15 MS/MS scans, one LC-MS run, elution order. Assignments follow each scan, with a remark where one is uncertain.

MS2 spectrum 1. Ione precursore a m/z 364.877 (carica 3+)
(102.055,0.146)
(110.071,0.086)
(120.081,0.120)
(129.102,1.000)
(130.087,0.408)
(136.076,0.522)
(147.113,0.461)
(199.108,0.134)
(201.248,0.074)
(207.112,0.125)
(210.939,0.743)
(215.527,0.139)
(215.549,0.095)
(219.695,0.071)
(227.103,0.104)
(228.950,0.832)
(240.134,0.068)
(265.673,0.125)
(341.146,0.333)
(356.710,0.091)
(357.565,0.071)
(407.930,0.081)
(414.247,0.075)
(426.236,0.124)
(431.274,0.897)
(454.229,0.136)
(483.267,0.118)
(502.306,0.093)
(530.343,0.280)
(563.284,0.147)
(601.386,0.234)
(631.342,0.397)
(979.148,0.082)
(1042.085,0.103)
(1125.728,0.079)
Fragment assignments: y1 +K 147.11, y4 +GRA 431.27, y5 +V 530.34, y5(2+) 265.67, y6 +A 601.39, b5 563.28, y1-H2O 129.10, y1-NH3 130.09, y4-NH3 414.25, y7-H2O(2+) 356.71, immonium E 102.06, immonium Y 136.08
Candidate: KYAEAVGRAK (very likely)
Species: Mus musculus

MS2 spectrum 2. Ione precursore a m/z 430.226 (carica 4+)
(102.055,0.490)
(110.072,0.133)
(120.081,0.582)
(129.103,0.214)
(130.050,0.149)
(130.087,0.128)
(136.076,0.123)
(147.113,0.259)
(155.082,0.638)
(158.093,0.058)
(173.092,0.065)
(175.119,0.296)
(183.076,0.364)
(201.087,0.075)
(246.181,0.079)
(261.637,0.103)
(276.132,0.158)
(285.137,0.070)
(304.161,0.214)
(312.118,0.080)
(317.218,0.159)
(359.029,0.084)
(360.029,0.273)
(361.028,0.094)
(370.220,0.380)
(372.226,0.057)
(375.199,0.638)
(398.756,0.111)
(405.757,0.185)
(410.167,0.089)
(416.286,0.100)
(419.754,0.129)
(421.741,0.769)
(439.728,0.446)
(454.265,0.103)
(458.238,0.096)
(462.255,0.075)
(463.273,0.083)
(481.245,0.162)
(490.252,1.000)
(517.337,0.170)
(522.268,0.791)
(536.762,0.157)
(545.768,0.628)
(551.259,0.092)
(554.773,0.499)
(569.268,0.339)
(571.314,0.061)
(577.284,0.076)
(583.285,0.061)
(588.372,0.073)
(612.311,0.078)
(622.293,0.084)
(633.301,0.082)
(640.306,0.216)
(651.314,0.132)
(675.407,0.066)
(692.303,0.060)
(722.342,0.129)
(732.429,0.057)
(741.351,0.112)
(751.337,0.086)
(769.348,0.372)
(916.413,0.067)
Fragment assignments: y1 +K 147.11, y2 +V 246.18, y4 +SE 462.26, y5 +D 577.28, y6 +D 692.30, b6(2+) 370.22, b7(2+) +V 419.75, b8(2+) +S 463.27, b10(2+) +TD 571.31, y1-H2O 129.10, y1-NH3 130.09, b8-H2O(2+) 454.27, immonium E 102.06
Candidate: RARQINVSTDDSEVK (very likely)
Species: Mus musculus

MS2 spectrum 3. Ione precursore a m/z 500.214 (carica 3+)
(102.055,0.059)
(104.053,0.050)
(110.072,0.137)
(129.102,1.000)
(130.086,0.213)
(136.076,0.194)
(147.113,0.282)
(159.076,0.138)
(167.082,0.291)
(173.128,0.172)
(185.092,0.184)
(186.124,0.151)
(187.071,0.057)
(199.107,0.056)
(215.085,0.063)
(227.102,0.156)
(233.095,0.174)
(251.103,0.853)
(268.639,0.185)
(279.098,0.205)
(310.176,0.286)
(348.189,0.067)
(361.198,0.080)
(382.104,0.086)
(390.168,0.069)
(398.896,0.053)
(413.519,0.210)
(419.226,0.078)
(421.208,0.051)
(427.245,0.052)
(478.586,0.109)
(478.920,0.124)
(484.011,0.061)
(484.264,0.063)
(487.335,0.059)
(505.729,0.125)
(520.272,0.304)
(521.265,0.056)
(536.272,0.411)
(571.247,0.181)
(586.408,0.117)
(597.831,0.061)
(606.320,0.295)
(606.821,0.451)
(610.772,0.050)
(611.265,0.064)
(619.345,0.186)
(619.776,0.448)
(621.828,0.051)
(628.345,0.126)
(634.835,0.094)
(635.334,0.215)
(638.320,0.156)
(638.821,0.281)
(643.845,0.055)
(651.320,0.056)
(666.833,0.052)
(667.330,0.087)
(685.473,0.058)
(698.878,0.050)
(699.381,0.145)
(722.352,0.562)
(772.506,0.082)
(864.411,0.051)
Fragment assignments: y1 +K 147.11, y9(2+) 505.73, y10(2+) +M 571.25, y11(2+) +P 619.78, y11(3+) 413.52, y1-H2O 129.10, y1-NH3 130.09, y3-H2O(2+) 167.08, y11-H2O(2+) 610.77, y11-NH3(2+) 611.27, a1 102.06, a2 233.10, immonium M 104.05
Candidate: EMPMCRQTGNTCK (very likely)
Species: Mus musculus
Apparently also in the isolation window: DYCVTANSK, charge 2, m/z 500.72; its peaks: b2 279.10, y3 348.19, b3 382.10, y4 419.23, y5 520.27, y6 619.35, y7 722.35

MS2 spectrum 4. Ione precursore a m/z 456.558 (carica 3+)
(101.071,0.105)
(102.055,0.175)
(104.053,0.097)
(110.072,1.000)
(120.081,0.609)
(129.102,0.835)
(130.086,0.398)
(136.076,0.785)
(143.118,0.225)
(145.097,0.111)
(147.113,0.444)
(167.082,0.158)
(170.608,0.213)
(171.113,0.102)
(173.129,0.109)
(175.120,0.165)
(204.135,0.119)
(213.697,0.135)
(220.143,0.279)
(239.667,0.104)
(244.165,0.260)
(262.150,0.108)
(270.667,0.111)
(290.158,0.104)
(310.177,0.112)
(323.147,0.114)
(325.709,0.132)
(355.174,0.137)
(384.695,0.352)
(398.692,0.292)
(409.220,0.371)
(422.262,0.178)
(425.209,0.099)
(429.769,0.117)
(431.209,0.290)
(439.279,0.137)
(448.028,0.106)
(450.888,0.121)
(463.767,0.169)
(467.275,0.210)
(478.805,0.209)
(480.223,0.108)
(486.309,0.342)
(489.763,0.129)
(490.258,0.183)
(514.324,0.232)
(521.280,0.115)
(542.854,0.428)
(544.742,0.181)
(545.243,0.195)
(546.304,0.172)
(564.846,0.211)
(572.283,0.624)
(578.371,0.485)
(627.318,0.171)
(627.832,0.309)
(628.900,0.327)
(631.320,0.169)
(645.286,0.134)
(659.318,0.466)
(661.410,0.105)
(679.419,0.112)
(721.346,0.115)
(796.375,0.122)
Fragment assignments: y1 +R 175.12, y2 +S 262.15, y3 +F 409.22, y4 +Y 572.28, y5(2+) +H 355.17, b5 659.32, b6 +H 796.38, b6(2+) 398.69, b7(2+) +Y 480.22, b8-NH3(2+) 545.24, a5 631.32, immonium E 102.06, immonium M 104.05, immonium H 110.07, immonium F 120.08, immonium Y 136.08
Candidate: LREMEHYFSR (near certain)
Species: Mus musculus

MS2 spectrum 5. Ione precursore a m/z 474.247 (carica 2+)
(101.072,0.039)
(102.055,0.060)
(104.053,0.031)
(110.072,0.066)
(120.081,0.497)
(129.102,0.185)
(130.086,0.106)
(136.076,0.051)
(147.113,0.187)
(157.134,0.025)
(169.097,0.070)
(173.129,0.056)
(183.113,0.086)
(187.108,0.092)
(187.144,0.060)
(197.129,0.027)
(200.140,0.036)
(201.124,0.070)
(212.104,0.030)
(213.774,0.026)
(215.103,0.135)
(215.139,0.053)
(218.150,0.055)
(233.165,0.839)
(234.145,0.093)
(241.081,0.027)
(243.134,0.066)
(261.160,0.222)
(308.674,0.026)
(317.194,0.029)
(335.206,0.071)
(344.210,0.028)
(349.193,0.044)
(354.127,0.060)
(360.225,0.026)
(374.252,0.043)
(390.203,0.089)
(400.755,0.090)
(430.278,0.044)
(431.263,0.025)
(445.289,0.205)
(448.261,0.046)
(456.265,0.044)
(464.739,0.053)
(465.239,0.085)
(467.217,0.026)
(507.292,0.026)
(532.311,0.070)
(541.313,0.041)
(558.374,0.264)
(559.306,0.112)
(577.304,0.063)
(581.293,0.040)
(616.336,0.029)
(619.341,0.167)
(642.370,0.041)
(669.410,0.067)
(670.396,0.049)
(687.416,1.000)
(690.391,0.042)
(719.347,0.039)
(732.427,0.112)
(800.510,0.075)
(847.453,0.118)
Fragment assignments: y1 +K 147.11, y2 +A 218.15, y3 +M 349.19, y4 +V 448.26, y5 +E 577.30, y6 +I 690.39, y1-H2O 129.10, y1-NH3 130.09, y2-H2O 200.14, y2-NH3 201.12, b2-NH3 241.08, b5-H2O 581.29, a1 101.07, precursor-H2O(2+) 465.24, immonium E 102.06, immonium M 104.05
Candidate: QEIEVMAK (very likely)
Species: Mus musculus

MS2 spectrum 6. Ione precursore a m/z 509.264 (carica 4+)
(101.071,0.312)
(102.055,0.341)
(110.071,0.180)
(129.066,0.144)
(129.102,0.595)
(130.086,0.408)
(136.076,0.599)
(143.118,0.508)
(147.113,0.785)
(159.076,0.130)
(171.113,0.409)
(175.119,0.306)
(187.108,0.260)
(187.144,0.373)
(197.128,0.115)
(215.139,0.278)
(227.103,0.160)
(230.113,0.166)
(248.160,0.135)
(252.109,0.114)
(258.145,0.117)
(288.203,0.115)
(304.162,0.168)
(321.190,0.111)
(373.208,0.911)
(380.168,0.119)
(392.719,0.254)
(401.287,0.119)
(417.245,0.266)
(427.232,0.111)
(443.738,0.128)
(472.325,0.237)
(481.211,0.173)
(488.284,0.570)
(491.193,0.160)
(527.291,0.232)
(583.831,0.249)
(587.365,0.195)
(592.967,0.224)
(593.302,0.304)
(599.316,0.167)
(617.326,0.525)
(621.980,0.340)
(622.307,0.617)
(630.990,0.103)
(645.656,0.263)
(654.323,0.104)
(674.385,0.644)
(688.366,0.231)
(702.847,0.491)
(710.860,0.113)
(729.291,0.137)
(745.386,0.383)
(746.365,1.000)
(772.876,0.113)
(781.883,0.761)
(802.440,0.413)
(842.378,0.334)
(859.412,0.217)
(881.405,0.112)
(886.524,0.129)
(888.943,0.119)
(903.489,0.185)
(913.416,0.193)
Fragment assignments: y1 +K 147.11, y3 +PE 373.21, y3(2+) 187.11, y16(2+) 888.94, y16(3+) 592.97, y17(3+) +S 621.98, y18(3+) +A 645.66, b2 +VA 171.11, b3 +S 258.15, b14(2+) 745.39, y1-H2O 129.10, y1-NH3 130.09, y12-H2O(2+) 702.85, a2 143.12, immonium E 102.06, immonium Y 136.08, y16(3+) iso1 593.30
Candidate: VASPSGLRDSTVRYGDPEK (very likely)
Species: Mus musculus

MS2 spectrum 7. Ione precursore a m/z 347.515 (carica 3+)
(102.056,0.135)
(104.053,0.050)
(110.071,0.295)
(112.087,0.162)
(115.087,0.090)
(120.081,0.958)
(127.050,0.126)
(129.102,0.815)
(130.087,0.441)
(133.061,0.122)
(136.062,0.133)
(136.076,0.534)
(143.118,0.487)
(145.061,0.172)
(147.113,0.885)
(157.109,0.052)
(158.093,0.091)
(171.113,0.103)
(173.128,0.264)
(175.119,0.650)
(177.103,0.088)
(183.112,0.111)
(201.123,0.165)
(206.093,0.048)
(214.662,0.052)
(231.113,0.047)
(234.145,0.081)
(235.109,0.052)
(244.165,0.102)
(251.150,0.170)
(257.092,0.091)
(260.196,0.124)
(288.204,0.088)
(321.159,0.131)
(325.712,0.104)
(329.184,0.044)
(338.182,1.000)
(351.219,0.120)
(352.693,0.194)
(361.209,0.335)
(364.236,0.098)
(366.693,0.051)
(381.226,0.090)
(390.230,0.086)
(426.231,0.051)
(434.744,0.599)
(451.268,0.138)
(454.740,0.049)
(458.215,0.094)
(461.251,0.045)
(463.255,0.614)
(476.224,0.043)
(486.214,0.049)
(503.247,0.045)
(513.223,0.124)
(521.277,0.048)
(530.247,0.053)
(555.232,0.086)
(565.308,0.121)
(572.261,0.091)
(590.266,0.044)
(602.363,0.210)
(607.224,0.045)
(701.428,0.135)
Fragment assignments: y1 +R 175.12, y2 +Y 338.18, y3 +L 451.27, y4 +N 565.31, y5(2+) +R 361.21, y6(2+) +F 434.74, y7(2+) +G 463.26, b4 476.22, b5 +N 590.27, y1-H2O 157.11, y1-NH3 158.09, y2-NH3 321.16, y5-NH3(2+) 352.69, y6-NH3(2+) 426.23, y7-NH3(2+) 454.74, b4-H2O 458.22, b5-H2O 572.26, a2 145.06, immonium R-NH3 112.09, immonium F 120.08, immonium Y 136.08
Candidate: DGFRNLYR (near certain)
Species: Mus musculus

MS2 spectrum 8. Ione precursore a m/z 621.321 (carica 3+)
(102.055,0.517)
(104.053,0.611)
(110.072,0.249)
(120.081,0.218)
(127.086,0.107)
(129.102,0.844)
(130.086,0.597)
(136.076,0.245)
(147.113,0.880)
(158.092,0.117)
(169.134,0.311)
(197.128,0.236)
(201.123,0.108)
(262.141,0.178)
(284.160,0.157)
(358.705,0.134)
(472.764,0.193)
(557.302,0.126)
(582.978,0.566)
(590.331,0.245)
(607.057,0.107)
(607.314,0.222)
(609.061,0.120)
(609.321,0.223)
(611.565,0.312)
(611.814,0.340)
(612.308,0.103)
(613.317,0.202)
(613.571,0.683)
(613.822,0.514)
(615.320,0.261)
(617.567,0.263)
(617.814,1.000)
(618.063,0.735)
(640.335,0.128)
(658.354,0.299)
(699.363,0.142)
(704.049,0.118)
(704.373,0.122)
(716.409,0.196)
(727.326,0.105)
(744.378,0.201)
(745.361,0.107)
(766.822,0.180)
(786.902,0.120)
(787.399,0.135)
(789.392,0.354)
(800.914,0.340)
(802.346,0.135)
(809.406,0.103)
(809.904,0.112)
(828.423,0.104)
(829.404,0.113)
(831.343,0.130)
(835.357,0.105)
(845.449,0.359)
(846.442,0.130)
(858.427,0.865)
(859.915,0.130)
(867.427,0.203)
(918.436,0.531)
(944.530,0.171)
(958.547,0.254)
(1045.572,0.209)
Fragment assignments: y1 +K 147.11, y2 +D 262.14, y6 716.41, y6(2+) 358.71, y7 +E 845.45, y8 +V 944.53, y8(2+) 472.76, y15(3+) 582.98, b5 557.30, b6 +T 658.35, b7 +M 789.39, b8 +E 918.44, b13(2+) 744.38, b14(2+) +L 800.91, b15(2+) +D 858.43, y1-H2O 129.10, y1-NH3 130.09, y7-NH3 828.42, b6-H2O 640.34, precursor-H2O(3+) 615.32, immonium E 102.06, immonium M 104.05
Candidate: DSRVVTMEVEARNLDK (near certain)
Species: Mus musculus

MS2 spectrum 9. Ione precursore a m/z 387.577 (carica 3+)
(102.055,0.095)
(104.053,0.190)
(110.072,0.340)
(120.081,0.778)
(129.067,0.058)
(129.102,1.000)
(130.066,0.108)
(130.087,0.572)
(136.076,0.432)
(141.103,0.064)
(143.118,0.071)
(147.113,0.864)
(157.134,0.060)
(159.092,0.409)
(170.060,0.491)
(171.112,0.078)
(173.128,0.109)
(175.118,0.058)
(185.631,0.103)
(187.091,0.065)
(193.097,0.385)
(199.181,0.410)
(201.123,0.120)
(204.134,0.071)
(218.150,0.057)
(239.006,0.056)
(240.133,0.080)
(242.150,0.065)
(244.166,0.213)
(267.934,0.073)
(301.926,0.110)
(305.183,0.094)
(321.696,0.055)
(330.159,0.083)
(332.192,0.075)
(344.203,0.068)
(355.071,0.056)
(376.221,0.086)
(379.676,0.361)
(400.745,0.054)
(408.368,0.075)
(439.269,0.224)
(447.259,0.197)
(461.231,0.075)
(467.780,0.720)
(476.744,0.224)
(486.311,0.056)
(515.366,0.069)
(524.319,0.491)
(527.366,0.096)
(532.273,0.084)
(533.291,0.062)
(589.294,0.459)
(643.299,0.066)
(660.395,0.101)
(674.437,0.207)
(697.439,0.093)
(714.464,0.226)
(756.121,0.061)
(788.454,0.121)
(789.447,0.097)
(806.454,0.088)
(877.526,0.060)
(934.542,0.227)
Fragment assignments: y1 +K 147.11, y3 +GQ 332.19, y6 +IRL 714.46, y7 +Y 877.53, y7(2+) 439.27, y8 +G 934.54, y8(2+) 467.78, y9(2+) +L 524.32, b4 447.26, y1-H2O 129.10, y1-NH3 130.09, y6-NH3 697.44, a2 199.18, immonium Y 136.08
Candidate: ILGYIRLGQK (near certain)
Species: Mus musculus

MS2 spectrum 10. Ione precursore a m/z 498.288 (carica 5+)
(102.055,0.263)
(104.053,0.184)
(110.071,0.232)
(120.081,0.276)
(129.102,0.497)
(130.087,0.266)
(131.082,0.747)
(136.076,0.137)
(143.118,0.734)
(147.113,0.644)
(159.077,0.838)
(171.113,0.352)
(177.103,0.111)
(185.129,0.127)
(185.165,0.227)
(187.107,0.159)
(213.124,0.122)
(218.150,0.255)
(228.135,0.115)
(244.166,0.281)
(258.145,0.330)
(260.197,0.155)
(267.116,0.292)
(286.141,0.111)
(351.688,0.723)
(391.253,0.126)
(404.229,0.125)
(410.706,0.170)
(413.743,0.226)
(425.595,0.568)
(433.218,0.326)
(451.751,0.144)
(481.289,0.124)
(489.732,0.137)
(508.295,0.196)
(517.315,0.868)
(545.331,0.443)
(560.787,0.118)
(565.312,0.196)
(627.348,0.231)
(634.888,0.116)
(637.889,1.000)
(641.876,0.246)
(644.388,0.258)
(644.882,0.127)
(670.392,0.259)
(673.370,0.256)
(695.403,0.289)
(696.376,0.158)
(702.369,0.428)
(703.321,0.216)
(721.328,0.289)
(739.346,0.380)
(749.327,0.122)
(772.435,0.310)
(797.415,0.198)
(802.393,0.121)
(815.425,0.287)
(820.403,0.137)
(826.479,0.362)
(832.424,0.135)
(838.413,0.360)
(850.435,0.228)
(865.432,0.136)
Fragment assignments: y1 +K 147.11, y2 +L 260.20, y12(2+) 637.89, y12(3+) 425.60, y13(2+) +D 695.40, b5 627.35, b7 +ST 815.43, y1-H2O 129.10, y1-NH3 130.09, b2-NH3(2+) 120.08, b7-H2O 797.42, int. GIG 228.14, int. AVD 286.14, immonium E 102.06, immonium H 110.07
Candidate: VRELESTIAVDPGNRGIGHLLLK (very likely)
Species: Mus musculus

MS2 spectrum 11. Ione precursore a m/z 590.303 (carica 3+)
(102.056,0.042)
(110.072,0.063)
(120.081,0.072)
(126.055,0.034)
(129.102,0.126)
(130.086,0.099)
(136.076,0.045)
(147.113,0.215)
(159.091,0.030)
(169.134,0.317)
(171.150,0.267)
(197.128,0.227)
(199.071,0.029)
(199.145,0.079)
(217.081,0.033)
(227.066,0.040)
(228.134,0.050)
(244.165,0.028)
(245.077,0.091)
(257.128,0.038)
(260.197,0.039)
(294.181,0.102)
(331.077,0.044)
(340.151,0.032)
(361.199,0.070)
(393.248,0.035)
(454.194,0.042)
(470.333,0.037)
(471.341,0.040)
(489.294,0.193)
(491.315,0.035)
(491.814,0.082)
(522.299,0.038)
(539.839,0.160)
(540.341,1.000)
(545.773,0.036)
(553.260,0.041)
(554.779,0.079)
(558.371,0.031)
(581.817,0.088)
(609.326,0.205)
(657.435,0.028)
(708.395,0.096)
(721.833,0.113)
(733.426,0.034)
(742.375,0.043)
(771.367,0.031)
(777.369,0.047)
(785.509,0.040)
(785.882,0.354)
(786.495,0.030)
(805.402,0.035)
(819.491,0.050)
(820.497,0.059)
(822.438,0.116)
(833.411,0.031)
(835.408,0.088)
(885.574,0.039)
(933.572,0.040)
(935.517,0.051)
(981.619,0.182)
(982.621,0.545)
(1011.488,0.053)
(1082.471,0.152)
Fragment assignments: y1 +K 147.11, y3 +WR 489.29, y10(2+) 742.38, y11(2+) +S 785.88, y12(2+) +V 835.41, b2 +VV 199.15, y1-H2O 129.10, y1-NH3 130.09, y11-NH3(2+) 777.37, a2 171.15, immonium E 102.06, immonium F 120.08, immonium W 159.09
Candidate: VVSFWRNEFDWRK (very likely)
Species: Mus musculus
Apparently also in the isolation window: EDLNVSEVFK, charge 2, m/z 590.30; its peaks: b2 245.08, y2 294.18, y3 393.25, y5 609.33, y6 708.40, y7 822.44, y8 935.52

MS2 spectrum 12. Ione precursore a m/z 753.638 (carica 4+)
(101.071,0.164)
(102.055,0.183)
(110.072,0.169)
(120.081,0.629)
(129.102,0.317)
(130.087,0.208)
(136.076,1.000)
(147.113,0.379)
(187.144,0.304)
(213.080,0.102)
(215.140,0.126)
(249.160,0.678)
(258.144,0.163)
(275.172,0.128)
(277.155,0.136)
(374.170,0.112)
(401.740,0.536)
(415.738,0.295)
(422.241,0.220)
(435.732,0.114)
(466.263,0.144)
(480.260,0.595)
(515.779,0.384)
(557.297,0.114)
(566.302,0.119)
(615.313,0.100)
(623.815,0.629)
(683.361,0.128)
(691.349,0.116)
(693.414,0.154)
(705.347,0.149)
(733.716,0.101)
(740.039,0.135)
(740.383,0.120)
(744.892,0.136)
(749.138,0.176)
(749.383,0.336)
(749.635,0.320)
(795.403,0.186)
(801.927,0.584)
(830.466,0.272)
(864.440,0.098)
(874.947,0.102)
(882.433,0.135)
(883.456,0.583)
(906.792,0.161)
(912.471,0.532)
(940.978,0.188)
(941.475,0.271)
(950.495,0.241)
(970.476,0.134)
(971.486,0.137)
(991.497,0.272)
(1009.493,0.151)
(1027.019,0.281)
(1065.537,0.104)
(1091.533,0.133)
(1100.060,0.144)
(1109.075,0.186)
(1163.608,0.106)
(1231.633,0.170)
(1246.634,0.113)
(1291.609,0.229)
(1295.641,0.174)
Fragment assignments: y1 +K 147.11, y2 +Q 275.17, y3 +F 422.24, y6 +PFE 795.40, y7 +S 882.43, y10 +PAL 1163.61, y13(2+) +PWR 801.93, y14(2+) +Y 883.46, y15(2+) +D 940.98, y16(2+) +T 991.50, y17(2+) +A 1027.02, y18(2+) +E 1091.53, y22(3+) 912.47, b2 +YI 277.16, b5 +FRL 693.41, b6 +H 830.47, b6(2+) 415.74, b7(2+) +E 480.26, b8(2+) +A 515.78, b9(2+) +T 566.30, b10 +D 1246.63, b10(2+) 623.82, b11(2+) +Y 705.35, b17(2+) 1065.54, b18(2+) +S 1109.08, b21(2+) +PFE 1295.64, y1-H2O 129.10, y1-NH3 130.09, y2-NH3 258.14, y7-H2O 864.44, y12-NH3(2+) 744.89, y14-NH3(2+) 874.95, b9-H2O(2+) 557.30, b10-NH3(2+) 615.31, b18-H2O(2+) 1100.06, a2 249.16, precursor-H2O(4+) 749.14, precursor-NH3(4+) 749.38, int. PFE 374.17, immonium Q 101.07, immonium E 102.06, immonium H 110.07, immonium F 120.08, immonium Y 136.08, precursor-NH3(4+) iso1 749.64, y15(2+) iso1 941.48
Candidate: YIFRLHEATDYPWRPALSPFEFQK (near certain)
Species: Mus musculus

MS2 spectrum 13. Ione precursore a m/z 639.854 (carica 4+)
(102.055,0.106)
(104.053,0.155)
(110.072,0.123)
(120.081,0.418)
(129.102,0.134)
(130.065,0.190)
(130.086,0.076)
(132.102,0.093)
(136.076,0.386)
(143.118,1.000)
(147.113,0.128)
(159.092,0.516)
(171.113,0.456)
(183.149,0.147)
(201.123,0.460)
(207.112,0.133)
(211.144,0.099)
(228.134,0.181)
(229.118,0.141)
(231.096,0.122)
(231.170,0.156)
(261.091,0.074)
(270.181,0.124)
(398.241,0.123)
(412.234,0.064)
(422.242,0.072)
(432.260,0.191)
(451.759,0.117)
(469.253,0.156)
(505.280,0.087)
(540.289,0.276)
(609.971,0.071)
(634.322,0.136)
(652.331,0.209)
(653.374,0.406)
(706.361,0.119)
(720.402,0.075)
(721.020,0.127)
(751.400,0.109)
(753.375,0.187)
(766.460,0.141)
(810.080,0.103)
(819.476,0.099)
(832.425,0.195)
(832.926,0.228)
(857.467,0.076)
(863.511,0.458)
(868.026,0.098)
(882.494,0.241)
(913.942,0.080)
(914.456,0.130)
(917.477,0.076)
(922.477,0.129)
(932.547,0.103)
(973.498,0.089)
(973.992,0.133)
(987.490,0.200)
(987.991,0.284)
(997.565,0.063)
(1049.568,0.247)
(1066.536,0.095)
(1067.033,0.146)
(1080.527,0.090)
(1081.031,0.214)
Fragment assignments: y1 +K 147.11, y15(2+) 868.03, y16(2+) +E 932.55, b2 +DL 229.12, y1-H2O 129.10, y1-NH3 130.09, a2 201.12, immonium E 102.06, immonium H 110.07, immonium F 120.08, immonium Y 136.08
Candidate: DLSFTEEGYQVHPRLVVIVLNK (toss-up)
Apparently also in the isolation window: AVVQPPQVTEVL, charge 2, m/z 640.37; its peaks: y1 132.10, b2 171.11, y2 231.17, b3 270.18, b4 398.24, b7 720.40, b8 819.48, y8 882.49, b10 1049.57

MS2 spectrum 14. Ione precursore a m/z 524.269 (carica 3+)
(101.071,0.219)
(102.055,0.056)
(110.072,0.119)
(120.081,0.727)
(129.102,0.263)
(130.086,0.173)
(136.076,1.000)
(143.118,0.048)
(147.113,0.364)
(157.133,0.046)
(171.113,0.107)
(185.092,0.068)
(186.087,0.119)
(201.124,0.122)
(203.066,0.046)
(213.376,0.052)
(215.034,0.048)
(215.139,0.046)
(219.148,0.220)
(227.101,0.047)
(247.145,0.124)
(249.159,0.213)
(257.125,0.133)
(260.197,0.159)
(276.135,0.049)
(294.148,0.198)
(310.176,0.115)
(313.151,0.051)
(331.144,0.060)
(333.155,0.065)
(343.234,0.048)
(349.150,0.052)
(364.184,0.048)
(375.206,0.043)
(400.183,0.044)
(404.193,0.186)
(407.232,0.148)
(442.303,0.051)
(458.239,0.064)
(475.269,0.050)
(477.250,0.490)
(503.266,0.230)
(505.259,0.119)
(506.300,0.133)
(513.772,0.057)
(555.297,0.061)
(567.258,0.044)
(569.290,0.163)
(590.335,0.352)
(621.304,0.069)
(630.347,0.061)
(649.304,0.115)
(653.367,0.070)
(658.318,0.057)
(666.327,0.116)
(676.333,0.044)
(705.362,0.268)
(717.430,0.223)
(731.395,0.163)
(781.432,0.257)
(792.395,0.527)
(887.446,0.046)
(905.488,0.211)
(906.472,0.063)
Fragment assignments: y1 +K 147.11, y2 +I 260.20, y5 +GGC 477.25, y6 +L 590.34, y7 +D 705.36, y8 +S 792.40, b2 +VF 247.15, b5 +ANA 503.27, b6 +Y 666.33, y1-H2O 129.10, y1-NH3 130.09, b6-NH3 649.30, a2 219.15, a5 475.27, int. LG-CO 143.12, int. LG 171.11, int. AN 186.09, int. LS 201.12, int. SD 203.07, int. ANA 257.13, int. LGGC 331.14, int. FAN 333.16, int. NAY 349.15, int. FANA 404.19, immonium F 120.08, immonium Y 136.08
Candidate: VFANAYLSDLGGCIK (near certain)
Species: Mus musculus
Apparently also in the isolation window: LYSPSQIGAFVLM[Oxidation]K, charge 3, m/z 523.95; its peaks: y2 294.15, y3 407.23, y4 506.30, y5 653.37, b6 676.33, y7 781.43

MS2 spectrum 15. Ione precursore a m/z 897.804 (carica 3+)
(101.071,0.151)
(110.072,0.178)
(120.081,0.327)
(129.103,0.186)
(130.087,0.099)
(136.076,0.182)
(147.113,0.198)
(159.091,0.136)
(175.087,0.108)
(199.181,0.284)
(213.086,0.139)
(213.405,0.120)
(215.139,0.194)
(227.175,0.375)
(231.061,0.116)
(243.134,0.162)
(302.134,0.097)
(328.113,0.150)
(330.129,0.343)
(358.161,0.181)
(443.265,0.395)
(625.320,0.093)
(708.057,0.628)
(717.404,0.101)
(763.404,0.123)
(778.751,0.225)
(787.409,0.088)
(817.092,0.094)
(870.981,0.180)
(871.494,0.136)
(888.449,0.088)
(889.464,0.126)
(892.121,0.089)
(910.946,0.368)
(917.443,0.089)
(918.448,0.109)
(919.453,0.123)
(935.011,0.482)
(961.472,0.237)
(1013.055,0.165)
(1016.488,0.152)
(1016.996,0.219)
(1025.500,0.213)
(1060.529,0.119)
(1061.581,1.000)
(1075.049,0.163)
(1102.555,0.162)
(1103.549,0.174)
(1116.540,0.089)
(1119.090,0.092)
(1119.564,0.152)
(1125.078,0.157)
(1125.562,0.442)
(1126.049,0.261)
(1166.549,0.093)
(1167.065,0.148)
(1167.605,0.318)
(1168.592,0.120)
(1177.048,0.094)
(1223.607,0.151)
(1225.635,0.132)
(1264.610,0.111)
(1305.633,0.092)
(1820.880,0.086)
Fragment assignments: y1 +K 147.11, y16(2+) 870.98, y17(2+) +Q 935.01, y19(2+) +GV 1013.06, y20(2+) +P 1061.58, y21(2+) +D 1119.09, y22(3+) +P 778.75, y23(3+) +D 817.09, b2 +LE 243.13, b3 +D 358.16, b22(2+) 1167.61, y1-H2O 129.10, y1-NH3 130.09, a2 215.14, precursor-NH3(3+) 892.12, int. DPD 328.11, immonium Q 101.07
Candidate: LEDPDPGVQSAAVNVICELARRNPK (very likely)
Species: Mus musculus

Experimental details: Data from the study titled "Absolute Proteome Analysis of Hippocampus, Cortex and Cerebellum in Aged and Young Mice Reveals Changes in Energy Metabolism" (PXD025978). Sample source (organism): Mus musculus. Label-free total protein approach proteomics comparing young (1 month) and aged (22 month) mouse brains. Hippocampus, frontal cortex and cerebellum from five animals per age group were analysed to assess age-related changes in energy metabolism and neurotransmission proteins. Sample details: strain: C57BL/10J; extract: SDS lysate, MED FASP LysC and trypsin digest. For digestion, trypsin was used. Instrument: Q Exactive HF; fragmentation: HCD.